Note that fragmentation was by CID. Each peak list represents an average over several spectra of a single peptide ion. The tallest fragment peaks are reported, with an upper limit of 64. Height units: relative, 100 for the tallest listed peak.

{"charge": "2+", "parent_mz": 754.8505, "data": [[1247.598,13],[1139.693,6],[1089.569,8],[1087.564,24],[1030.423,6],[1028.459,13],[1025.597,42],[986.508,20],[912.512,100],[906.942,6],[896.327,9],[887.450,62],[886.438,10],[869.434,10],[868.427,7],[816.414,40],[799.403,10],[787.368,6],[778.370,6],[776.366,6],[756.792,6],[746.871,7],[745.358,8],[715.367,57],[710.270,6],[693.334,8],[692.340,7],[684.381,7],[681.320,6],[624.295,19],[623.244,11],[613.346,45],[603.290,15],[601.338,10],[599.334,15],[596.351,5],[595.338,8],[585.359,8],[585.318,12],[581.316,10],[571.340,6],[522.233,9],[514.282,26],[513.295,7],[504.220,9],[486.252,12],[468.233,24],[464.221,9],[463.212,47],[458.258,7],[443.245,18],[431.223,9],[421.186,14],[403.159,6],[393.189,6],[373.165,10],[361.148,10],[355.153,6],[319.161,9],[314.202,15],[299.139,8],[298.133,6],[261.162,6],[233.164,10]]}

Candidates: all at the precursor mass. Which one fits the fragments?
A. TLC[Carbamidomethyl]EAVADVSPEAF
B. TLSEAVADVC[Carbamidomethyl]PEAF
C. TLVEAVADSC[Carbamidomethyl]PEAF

TLVEAVADSC[Carbamidomethyl]PEAF, listed as C.

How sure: high, 99%
Assigned peaks: [(463.212, "y4"), (623.244, "y5"), (710.270, "y6"), (896.327, "y8"), (314.202, "b3"), (443.245, "b4"), (514.282, "b5"), (613.346, "b6"), (684.381, "b7"), (799.403, "b8"), (886.438, "b9"), (595.338, "b6-H2O"), (868.427, "b9-H2O"), (1028.459, "b10-H2O"), (585.359, "a6"), (298.133, "internal PEA"), (373.165, "internal VADS"), (464.221, "y4 isotope"), (596.351, "b6-H2O isotope")]